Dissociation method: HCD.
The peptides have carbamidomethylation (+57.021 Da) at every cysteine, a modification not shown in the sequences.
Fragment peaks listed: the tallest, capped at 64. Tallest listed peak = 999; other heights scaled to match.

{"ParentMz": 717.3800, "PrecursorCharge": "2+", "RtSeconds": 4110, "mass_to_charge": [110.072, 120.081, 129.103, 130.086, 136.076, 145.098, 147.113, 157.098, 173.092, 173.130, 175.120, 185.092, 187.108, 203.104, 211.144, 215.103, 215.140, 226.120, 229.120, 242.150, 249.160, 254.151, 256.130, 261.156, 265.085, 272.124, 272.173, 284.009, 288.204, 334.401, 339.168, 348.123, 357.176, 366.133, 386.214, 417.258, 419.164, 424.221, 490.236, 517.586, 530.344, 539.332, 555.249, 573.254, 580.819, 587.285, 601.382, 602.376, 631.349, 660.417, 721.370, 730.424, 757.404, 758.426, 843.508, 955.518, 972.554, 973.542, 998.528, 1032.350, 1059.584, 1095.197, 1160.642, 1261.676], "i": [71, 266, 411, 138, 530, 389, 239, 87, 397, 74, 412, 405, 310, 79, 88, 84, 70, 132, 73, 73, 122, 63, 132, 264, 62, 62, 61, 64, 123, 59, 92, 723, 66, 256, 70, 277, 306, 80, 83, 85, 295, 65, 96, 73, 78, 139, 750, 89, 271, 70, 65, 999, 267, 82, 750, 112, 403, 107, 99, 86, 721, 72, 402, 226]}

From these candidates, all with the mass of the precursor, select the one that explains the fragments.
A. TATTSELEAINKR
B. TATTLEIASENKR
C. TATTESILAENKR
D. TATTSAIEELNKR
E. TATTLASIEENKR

Result: A, TATTSELEAINKR. b and y ions that find a matching peak: 13 for A, 8 for B, 10 for C, 10 for D and 8 for E.

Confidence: strong, 90%
Explained peaks:
730.424  y6
601.382  y5
843.508  y7
1059.584  y9
175.120  y1
185.092  int TT-H2O
972.554  y8
1160.642  y10
173.092  b2
145.098  a2
530.344  y4
417.258  y3
631.349  y11++
1261.676  y11
256.130  b3-H2O
955.518  y8-NH3
203.104  int TT
580.819  y10++
573.254  b6-H2O
357.176  b4-H2O